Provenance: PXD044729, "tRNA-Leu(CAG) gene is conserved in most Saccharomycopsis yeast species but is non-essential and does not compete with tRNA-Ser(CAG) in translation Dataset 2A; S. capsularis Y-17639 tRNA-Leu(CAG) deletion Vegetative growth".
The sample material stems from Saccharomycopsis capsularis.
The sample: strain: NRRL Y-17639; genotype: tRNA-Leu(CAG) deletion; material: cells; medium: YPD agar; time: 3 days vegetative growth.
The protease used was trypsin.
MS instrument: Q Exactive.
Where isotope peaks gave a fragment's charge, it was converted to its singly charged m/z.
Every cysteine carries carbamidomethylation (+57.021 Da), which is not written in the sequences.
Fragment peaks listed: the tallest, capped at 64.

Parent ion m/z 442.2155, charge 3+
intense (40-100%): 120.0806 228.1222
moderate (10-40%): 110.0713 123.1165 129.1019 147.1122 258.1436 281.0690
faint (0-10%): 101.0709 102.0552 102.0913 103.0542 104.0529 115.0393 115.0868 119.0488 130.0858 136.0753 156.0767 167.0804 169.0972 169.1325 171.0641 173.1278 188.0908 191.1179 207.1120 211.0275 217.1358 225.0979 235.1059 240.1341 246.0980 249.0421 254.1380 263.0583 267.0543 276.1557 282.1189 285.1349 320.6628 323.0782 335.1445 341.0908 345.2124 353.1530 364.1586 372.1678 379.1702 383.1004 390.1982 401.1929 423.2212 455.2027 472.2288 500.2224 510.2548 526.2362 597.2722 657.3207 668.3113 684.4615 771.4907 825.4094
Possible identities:
1) AGSHFPAFSFEK 0.99
PTMs: none; Formula: C63H85N15O17; Calculated monoisotopic mass: 1323.6248 Da; Mass error: -0.1 ppm; Backbone bonds with an ion: 8 of 11; From protein: Anp1 protein (DASC09_046970, A0AAV5QSJ7); Position in protein: 307-318; Neutral mass: 1323.625 Da; Stretches of unproven order: A1-H4
Identified fragments: a2 (101.0709), immonium E (102.0552), immonium H (110.0713), immonium F (120.0806), y1-18 (129.1019), y1-17 (130.0858), y1 (147.1122), y2-18 (258.1436), y2 (276.1557), GSH internal (282.1189), b4-18 (335.1445), b4 (353.1530), y3 (423.2212), a5 (472.2288), b5 (500.2224), y4 (510.2548), b6 (597.2722), y5 (657.3207), b7 (668.3113), y7 (825.4094)